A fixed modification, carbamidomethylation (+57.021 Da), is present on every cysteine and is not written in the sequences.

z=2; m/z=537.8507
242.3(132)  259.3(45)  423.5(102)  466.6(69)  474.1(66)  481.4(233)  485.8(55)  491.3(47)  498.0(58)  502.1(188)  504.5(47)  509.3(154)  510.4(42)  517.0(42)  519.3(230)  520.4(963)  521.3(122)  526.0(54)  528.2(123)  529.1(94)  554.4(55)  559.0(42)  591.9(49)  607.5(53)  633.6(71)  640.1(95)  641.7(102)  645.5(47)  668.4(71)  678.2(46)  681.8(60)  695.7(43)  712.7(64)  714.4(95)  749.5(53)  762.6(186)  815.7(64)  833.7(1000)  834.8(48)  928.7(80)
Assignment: LKAEILFLK (prob. 0.99)
Molecular formula: C53H91N11O12
Calculated mass: 1073.6849 Da
Precursor error: +1.8 ppm
Explained intensity: 56%
Bond coverage: 7 of 8
Protein's organism: Mus musculus
Peak identities: {"242.3": "b2", "481.4": "y8²⁺", "520.4": "y4", "521.3": "y4 iso1", "633.6": "y5", "668.4": "b6", "762.6": "y6", "833.7": "y7", "834.8": "y7 iso1", "928.7": "b8"}

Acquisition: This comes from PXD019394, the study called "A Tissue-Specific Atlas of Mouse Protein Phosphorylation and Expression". Sampled organism(s): Mus musculus. Sample conditions: run type: fraction series; material: brain; extract: whole proteome, in-gel tryptic digest; fraction: 5. Digestion protease: trypsin. Instrument: LTQ Orbitrap (fragmentation by CID). The fragment scans are low resolution (about ±0.5 m/z).